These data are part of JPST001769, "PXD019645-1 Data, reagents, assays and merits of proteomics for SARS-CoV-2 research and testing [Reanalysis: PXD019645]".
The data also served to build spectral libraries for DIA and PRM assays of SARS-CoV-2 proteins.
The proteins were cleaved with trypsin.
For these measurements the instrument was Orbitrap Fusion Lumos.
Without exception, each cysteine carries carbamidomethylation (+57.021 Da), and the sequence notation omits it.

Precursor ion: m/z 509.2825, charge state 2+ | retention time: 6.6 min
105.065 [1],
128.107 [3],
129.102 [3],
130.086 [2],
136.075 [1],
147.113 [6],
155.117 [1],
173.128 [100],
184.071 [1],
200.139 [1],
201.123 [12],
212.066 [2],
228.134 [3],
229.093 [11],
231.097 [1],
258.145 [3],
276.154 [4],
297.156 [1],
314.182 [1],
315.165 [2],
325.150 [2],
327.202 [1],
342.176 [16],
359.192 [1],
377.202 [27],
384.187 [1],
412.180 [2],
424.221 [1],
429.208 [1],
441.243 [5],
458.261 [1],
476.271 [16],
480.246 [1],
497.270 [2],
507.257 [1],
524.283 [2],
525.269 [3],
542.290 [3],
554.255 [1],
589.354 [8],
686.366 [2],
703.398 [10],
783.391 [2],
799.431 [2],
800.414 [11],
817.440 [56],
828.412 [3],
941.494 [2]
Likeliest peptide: SINNLVTEK (99%)
PTMs: none
Calculated monoisotopic mass: 1016.5502 Da
Mass error: +0.2 ppm
Measured neutral mass: 1016.550 Da
Peak identities:
147.11: y1 +K
276.15: y2 +E
377.20: y3 +T
476.27: y4 +V
589.35: y5 +L
703.40: y6 +N
817.44: y7 +N
201.12: b2 +SI
315.17: b3 +N
429.21: b4 +N
542.29: b5 +L
129.10: y1-H2O
130.09: y1-NH3
258.15: y2-H2O
359.19: y3-H2O
458.26: y4-H2O
686.37: y6-NH3
799.43: y7-H2O
800.41: y7-NH3
297.16: b3-H2O
412.18: b4-NH3
524.28: b5-H2O
525.27: b5-NH3
173.13: a2
200.14: int(IN-CO)
228.13: int(IN)
229.09: int(NN)
231.10: int(TE)
327.20: int(NLV)
342.18: int(INN)
441.24: int(NNLV)